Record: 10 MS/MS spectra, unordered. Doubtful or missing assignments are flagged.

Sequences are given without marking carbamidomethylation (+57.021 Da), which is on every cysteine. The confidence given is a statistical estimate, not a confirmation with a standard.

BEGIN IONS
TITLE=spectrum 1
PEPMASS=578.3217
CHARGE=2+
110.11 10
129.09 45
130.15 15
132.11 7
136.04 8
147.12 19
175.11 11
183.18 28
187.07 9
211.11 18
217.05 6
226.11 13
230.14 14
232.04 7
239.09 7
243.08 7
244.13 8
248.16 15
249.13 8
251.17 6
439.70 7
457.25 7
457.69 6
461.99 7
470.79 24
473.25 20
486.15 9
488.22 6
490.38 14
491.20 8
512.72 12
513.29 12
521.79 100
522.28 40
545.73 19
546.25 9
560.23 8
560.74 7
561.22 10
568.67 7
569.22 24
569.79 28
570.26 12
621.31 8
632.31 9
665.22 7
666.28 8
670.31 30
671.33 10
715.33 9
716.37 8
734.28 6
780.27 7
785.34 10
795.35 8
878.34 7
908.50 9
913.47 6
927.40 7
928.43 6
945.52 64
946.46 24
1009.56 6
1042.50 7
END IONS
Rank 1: LPPSRDELTK (firm)
Chemical formula: C50H86N14O17; Matched intensity: 47%
Identified fragments:
129.09: y1-H2O
147.12: y1
183.18: a2
211.11: b2
230.14: y2-H2O
248.16: y2
473.25: y4-NH3 or y8++
490.38: y4
521.79: y9++
569.22: precursor-H2O++
666.28: b6
795.35: b7
908.50: b8
927.40: y8-H2O
945.52: y8
946.46: y8 isotope
1009.56: b9
1042.50: y9

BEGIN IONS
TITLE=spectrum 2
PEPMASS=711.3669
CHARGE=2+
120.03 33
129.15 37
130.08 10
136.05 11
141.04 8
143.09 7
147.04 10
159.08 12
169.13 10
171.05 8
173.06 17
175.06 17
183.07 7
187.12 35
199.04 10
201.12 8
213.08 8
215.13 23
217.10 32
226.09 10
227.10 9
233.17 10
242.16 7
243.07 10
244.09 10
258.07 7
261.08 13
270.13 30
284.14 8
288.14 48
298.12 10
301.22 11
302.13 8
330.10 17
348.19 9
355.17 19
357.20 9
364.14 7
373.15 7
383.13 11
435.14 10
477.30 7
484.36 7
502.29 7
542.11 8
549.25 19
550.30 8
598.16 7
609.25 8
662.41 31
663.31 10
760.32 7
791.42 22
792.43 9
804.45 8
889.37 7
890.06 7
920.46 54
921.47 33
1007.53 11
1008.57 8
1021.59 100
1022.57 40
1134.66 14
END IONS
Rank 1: no reliable match

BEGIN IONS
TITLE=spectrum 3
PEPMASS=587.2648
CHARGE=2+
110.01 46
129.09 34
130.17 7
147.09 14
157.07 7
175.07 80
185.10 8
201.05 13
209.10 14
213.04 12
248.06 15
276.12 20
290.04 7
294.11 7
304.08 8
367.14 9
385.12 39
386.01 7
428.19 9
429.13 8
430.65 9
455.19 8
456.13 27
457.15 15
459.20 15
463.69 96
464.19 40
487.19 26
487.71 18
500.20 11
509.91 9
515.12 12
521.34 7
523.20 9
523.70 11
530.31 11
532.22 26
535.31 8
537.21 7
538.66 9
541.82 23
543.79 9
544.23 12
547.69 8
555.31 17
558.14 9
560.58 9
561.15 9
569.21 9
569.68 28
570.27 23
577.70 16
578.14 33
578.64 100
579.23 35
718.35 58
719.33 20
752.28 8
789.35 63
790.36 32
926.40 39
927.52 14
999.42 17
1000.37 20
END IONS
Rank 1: SCHAWNKDR (firm)
Chemical formula: C48H72N18O15S; Matched intensity: 56%; Protein: Actin-related protein 2/3 complex subunit 1B (ARPC1B, O15143); Position in protein: 12-20; Taxon: Homo sapiens
Identified fragments:
110.01: immonium H
157.07: y1-H2O
175.07: y1
248.06: b2
290.04: y2
367.14: b3-H2O
385.12: b3
386.01: b3 isotope
456.13: b4
463.69: y7++
500.20: b8++
532.22: y4
543.79: y8++
578.64: precursor-H2O++
579.23: precursor-NH3++
718.35: y5
719.33: y5 isotope
789.35: y6
790.36: y6 isotope
926.40: y7
927.52: y7 isotope
999.42: b8

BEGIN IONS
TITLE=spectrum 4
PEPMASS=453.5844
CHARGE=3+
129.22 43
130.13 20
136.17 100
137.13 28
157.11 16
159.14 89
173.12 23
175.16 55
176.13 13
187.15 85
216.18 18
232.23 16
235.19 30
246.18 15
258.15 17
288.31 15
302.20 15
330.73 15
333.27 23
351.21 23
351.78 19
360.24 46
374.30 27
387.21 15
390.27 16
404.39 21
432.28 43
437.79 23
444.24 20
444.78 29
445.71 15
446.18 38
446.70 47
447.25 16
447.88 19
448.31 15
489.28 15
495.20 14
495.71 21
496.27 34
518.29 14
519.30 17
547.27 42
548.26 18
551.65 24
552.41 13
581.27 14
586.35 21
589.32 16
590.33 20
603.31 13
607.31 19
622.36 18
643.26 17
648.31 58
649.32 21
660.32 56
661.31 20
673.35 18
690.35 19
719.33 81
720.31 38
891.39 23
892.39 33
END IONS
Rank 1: KQLDTLGND[+14.0157]KGR (tentative) or KQLDTLGNDK[+14.0157]GR (speculative)
Positional isomers that this scan does not fully resolve.
Protein: Keratin, type II cytoskeletal 4 (KRT4, P19013); Position in protein: 197-208; Taxon: Homo sapiens
Identified fragments (best match):
129.22: b2++
157.11: y1-H2O
175.16: y1
232.23: y2
330.73: y6++ or y9+++
360.24: y3
387.21: y7++
437.79: y8++
489.28: y4
495.20: y9++
586.35: b5
603.31: y5
660.32: y6
661.31: y6 isotope

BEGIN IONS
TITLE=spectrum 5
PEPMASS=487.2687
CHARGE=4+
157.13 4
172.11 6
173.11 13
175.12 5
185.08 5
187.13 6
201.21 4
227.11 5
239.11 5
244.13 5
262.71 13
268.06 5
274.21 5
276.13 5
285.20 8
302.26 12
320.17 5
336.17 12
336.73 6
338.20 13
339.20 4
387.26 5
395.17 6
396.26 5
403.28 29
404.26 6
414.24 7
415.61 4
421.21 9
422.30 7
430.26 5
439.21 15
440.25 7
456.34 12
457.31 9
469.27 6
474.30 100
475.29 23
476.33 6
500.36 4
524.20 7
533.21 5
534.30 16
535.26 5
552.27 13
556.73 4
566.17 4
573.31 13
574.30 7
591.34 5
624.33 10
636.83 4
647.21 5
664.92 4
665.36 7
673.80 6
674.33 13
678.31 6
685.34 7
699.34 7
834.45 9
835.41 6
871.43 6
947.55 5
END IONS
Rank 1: none found

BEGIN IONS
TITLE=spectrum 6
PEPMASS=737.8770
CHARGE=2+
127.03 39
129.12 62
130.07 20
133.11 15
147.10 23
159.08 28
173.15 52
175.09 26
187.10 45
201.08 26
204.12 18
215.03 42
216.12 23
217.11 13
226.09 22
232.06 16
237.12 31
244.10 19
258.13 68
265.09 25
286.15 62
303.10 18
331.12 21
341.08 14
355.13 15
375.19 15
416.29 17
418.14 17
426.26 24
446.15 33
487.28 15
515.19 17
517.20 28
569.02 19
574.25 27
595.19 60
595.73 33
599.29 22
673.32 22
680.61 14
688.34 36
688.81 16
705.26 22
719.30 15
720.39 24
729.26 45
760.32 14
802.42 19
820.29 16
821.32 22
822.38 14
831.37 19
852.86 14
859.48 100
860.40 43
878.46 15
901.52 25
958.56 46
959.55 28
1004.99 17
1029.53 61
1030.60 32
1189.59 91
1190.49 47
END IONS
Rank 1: VWCAVGEQELRK (firm)
Chemical formula: C64H103N19O19S; Matched intensity: 51%; Protein: Lactotransferrin (LTF, P02788); Position in protein: 365-376; Taxon: Homo sapiens
Identified fragments:
129.12: y1-H2O
147.10: y1
159.08: immonium W
258.13: a2
286.15: b2
303.10: y2
416.29: y3
418.14: a3
446.15: b3
515.19: y9++
517.20: b4
595.19: y10++
673.32: b6 or y5
688.34: y11++
802.42: y6
859.48: y7
860.40: y7 isotope
958.56: y8
959.55: y8 isotope
1029.53: y9
1030.60: y9 isotope
1189.59: y10
1190.49: y10 isotope

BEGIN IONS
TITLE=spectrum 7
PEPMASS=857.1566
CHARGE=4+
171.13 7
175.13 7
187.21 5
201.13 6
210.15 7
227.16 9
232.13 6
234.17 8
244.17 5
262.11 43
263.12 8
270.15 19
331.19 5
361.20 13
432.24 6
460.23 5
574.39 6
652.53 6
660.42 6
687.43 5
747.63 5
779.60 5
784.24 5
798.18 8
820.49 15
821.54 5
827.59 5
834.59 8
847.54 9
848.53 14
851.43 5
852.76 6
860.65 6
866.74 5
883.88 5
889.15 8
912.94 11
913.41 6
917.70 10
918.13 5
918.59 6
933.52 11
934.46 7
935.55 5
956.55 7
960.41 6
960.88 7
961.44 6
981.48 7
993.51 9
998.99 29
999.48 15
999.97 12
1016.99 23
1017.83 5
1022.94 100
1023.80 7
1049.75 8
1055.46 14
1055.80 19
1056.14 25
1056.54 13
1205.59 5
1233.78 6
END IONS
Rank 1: not identified

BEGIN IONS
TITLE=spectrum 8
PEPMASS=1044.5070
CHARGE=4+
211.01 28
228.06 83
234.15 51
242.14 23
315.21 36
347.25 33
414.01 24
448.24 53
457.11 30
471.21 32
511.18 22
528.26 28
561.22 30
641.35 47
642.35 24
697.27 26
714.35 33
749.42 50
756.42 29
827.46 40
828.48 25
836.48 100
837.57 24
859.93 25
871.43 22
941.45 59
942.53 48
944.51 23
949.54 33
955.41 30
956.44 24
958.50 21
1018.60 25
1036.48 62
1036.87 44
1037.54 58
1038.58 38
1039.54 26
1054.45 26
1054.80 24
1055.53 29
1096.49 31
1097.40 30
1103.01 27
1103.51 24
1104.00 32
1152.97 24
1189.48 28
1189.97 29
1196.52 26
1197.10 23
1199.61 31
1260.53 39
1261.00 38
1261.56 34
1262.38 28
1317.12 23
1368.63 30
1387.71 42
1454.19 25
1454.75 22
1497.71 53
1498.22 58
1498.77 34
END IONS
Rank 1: unidentified

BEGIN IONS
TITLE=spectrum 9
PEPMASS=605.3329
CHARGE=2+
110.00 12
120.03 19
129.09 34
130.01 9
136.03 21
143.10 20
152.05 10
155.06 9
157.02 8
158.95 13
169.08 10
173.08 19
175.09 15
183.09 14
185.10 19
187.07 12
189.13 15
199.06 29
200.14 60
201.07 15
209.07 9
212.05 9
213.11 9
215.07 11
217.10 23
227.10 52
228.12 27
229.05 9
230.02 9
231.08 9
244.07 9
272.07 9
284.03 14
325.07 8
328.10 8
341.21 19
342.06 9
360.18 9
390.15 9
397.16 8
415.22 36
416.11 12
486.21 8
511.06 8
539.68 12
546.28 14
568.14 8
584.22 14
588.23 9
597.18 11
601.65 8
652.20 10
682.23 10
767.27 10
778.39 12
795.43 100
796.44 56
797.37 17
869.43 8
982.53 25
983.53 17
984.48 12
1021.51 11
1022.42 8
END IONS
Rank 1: NLLRSPNPEGI (firm)
Chemical formula: C52H88N16O17; Matched intensity: 39%; Protein: F-box only protein 50 (NCCRP1, Q6ZVX7); Position in protein: 104-114; Taxon: Homo sapiens
Identified fragments:
189.13: y2
200.14: a2
228.12: b2
341.21: b3
397.16: y4-H2O
415.22: y4
416.11: y4 isotope
778.39: b7-NH3
795.43: b7
796.44: b7 isotope
869.43: y8
982.53: y9
983.53: y9 isotope
1021.51: b9
1022.42: b9 isotope

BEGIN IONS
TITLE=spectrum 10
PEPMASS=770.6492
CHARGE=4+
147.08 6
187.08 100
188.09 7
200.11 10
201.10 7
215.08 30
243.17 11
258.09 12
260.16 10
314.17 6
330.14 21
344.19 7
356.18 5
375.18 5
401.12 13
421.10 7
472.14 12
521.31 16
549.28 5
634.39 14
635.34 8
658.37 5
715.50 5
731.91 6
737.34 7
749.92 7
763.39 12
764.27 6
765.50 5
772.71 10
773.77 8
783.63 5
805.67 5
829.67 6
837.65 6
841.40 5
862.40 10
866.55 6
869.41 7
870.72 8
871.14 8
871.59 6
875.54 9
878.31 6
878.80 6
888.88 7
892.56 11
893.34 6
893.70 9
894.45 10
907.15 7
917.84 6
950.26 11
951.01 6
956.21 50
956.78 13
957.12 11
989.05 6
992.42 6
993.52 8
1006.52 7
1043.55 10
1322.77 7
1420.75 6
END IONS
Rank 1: unknown

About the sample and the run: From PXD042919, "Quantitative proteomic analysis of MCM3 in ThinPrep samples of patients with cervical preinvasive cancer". organism=Homo sapiens. Digestion enzyme: trypsin. Low-resolution MS/MS; allow 0.5 m/z on fragment masses.